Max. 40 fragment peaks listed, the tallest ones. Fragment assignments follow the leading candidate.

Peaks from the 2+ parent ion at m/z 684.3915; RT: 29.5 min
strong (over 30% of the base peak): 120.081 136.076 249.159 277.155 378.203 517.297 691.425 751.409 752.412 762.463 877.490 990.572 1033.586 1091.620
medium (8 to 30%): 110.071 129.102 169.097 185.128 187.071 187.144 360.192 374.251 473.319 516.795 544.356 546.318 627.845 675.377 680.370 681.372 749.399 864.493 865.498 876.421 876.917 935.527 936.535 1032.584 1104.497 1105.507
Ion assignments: 374.251: y(3); 473.319: y(4); 544.356: y(5); 691.425: y(6); 762.463: y(7); 877.490: y(8); 990.572: y(9); 1091.620: y(10); 546.318: y(10) 2+; 627.845: y(11) 2+; 277.155: b(2); 378.203: b(3); 129.102: y(1)-H2O; 360.192: b(3)-H2O; 249.159: a(2); 675.377: p-H2O 2+; 120.081: imm(F); 136.076: imm(Y)
Suggested sequence: LYTIDAFAVARK
ID confidence: 99%
Monoisotopic mass: 1366.7609 Da; Error: +5.5 ppm; Intensity explained: 58%; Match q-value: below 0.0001; Source protein: Pyruvate flavodoxin/ferredoxin oxidoreductase domain protein (Amuc_0799, B2UQ98); Measured neutral mass: 1366.768 Da; Order not shown by the fragments: A10-K12
Likely also present: EGFPAIAETFRK (2+), giving 187.071: b(2); 680.370: y(5); 751.409: y(6); 864.493: y(7); 935.527: y(8); 1032.584: y(9)

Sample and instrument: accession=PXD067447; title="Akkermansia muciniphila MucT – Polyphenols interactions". The material is from Akkermansia muciniphila ATCC BAA-835. The sample: strain: MucT (ATCC BAA-835); material: cells; medium: basal medium; treatment: vehicle control; time: 21 h. For digestion, trypsin was used. How were the spectra acquired? On Orbitrap Exploris 480, using HCD.